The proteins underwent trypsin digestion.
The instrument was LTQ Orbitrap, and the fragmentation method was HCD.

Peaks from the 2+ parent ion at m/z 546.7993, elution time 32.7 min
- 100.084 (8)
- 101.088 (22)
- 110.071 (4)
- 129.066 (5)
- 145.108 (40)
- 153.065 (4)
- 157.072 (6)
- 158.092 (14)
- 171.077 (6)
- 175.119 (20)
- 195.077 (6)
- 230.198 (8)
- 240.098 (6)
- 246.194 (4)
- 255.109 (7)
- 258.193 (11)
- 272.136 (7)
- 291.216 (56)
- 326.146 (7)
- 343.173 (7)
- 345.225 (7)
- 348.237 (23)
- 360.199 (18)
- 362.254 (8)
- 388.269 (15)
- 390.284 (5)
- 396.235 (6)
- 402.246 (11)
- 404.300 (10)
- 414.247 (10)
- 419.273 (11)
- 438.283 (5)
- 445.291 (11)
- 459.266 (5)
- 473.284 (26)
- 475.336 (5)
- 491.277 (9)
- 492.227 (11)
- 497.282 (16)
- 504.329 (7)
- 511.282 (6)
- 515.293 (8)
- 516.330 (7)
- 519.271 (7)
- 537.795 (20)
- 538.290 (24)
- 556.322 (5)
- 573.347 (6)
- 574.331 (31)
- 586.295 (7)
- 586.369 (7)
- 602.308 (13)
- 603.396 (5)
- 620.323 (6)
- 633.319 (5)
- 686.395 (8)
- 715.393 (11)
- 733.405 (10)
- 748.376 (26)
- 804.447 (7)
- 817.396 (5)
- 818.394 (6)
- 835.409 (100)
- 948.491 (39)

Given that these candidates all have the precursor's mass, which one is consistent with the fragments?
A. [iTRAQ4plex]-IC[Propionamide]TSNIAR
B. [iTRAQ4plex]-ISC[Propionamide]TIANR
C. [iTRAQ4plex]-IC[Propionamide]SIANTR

Pick B, [iTRAQ4plex]-ISC[Propionamide]TIANR. A count of matched b and y ions gives 5 for A, 12 for B and 5 for C.

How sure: probable
Assignments: y7 (835.409) | cleaved tag (145.108) | y5 (574.331) | y6 (748.376) | y4 (473.284) | precursor-NH3^2 (538.290) | y1 (175.119) | precursor-H2O^2 (537.795) | y3 (360.199) | y1-NH3 (158.092) | b4-H2O (602.308) | b5-H2O (715.393) | b1 (258.193) | b5 (733.405) | a3 (491.277) | a1 (230.198) | b2 (345.225) | y2-NH3 (272.136) | b3 (519.271) | b6 (804.447) | y3-NH3 (343.173) | b4 (620.323) | y7-H2O (817.396) | y5-H2O (556.322)